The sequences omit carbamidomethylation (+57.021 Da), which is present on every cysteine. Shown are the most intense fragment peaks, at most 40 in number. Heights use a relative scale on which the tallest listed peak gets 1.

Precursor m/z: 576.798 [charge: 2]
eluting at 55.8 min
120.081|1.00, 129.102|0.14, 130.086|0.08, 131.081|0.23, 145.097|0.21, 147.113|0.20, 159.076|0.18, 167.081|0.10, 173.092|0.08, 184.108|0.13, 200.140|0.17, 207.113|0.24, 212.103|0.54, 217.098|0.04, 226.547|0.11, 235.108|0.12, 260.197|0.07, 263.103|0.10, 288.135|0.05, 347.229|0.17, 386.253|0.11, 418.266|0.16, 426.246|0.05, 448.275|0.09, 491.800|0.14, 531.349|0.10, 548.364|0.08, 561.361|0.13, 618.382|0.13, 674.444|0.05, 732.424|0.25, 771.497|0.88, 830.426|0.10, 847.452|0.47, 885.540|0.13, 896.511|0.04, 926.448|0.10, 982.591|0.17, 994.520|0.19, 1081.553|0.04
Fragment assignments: 147.113 y1, 260.197 y2, 347.229 y3, 418.266 y4, 531.349 y5, 618.382 y6, 732.424 y7, 847.452 y8, 994.520 y9, 1081.553 y10, 159.076 b2, 129.102 y1-H2O, 130.086 y1-NH3, 830.426 y8-NH3, 288.135 b3-H2O, 131.081 a2, 207.113 internal SF-CO, 217.098 internal SF-H2O, 235.108 internal SF, 263.103 internal FD, 120.081 immonium F
Matches:
#1 ASFDNSLASLK, 99%
Chemical formula: C50H81N13O18
Theoretical neutral mass: 1151.5823 Da
Explained intensity: 55%
Backbone bonds with an ion: 10 of 10
Source protein: Elongation factor G (Ferpe_0029, H9U9J8)
Protein positions: 131-141
Order taken from the database: none

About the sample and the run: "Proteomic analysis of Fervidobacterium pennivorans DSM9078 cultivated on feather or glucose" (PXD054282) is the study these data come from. The origin of the sample is Fervidobacterium pennivorans DSM 9078. The sample: strain: DSM 9078; genome: CP003260. The protease here was trypsin. Source instrument: Orbitrap Exploris 480.